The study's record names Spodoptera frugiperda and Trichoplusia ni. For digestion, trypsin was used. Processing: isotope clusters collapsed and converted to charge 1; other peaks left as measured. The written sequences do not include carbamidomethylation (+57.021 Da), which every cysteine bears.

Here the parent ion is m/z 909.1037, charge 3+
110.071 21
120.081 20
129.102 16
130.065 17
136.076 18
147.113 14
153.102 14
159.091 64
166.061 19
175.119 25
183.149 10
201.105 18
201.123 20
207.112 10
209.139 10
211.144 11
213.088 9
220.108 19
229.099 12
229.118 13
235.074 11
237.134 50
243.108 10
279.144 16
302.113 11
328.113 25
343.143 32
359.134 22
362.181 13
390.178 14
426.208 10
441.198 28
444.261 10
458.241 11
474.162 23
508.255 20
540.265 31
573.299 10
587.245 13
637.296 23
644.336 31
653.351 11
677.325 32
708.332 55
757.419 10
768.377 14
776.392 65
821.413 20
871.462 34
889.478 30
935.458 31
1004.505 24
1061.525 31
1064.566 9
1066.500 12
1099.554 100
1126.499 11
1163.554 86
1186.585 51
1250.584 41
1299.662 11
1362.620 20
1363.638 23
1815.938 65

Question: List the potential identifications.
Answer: VHPDDLVIDGWDISPMNLAESM(ox)VR (confidence 99%)

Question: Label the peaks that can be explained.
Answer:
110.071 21 imm H
120.081 20 unassigned
129.102 16 unassigned
130.065 17 unassigned
136.076 18 unassigned
147.113 14 unassigned
153.102 14 unassigned
159.091 64 imm W
166.061 19 unassigned
175.119 25 y(1)
183.149 10 unassigned
201.105 18 internal PM-CO
201.123 20 internal IS
207.112 10 unassigned
209.139 10 a(2)
211.144 11 unassigned
213.088 9 internal PD
220.108 19 unassigned
229.099 12 internal PM
229.118 13 internal DL
235.074 11 internal SM(ox)
237.134 50 b(2)
243.108 10 unassigned
279.144 16 unassigned
302.113 11 internal WD
328.113 25 internal PDD
343.143 32 internal PMN
359.134 22 internal DGW
362.181 13 unassigned
390.178 14 unassigned
426.208 10 unassigned
441.198 28 internal PDDL
444.261 10 unassigned
458.241 11 unassigned
474.162 23 internal DGWD
508.255 20 y(4)
540.265 31 internal PDDLV
573.299 10 y(5)-CH4SO
587.245 13 unassigned
637.296 23 y(5)
644.336 31 y(6)-CH4SO
653.351 11 internal PDDLVI
677.325 32 b(6)
708.332 55 y(6)
757.419 10 y(7)-CH4SO
768.377 14 unassigned
776.392 65 b(7)
821.413 20 y(7)
871.462 34 b(8)-H2O
889.478 30 b(8)
935.458 31 y(8)
1004.505 24 b(9)
1061.525 31 b(10)
1064.566 9 unassigned
1066.500 12 y(9)
1099.554 100 y(10)-CH4SO
1126.499 11 unassigned
1163.554 86 y(10)
1186.585 51 y(11)-CH4SO
1250.584 41 y(11)
1299.662 11 y(12)-CH4SO
1362.620 20 b(12)
1363.638 23 unassigned
1815.938 65 unassigned

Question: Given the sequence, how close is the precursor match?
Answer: Compared with the calculated m/z (909.1035), the error amounts to +0.2 ppm.

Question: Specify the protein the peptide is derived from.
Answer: Inositol-3-phosphate synthase (LOC118271915, A0A9R0DMG0, Spodoptera frugiperda), residues 130 to 153 (shared; other genes: 1).

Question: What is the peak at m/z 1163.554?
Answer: The peak at m/z 1163.554 comes from y(10), that is, the last 10 residues (PMNLAESMVR), charge 1+.